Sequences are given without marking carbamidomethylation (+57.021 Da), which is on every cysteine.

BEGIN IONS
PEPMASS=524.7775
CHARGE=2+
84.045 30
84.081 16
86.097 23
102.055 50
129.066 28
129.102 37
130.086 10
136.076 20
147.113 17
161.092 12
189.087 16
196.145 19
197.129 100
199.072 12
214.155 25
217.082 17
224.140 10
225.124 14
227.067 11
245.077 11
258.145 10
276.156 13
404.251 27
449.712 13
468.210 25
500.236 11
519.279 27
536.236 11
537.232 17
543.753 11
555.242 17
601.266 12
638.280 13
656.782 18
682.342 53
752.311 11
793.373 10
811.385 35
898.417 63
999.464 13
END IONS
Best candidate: THKYN[+0.9840]LGSK
Confidence: 0.99
Alternative assignments: none found
Modified residues: deamidation on N5
Chemical formula: C46H73N13O15
Mass error: +5.3 ppm
Intensity explained: 26%
Bond coverage: 4 of 8
Measured neutral mass: 1047.540 Da
Order not shown by the fragments: T1-K3, L6-S8
Peak identities:
84.08: Imm-K-NH3
86.10: Imm-L/I
129.10: y1-H2O
130.09: y1-NH3
136.08: Imm-Y
147.11: y1
404.25: y4
519.28: y5
682.34: y6

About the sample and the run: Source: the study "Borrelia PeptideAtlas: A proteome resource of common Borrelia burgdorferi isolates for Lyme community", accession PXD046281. Sampled organism(s): Borreliella burgdorferi.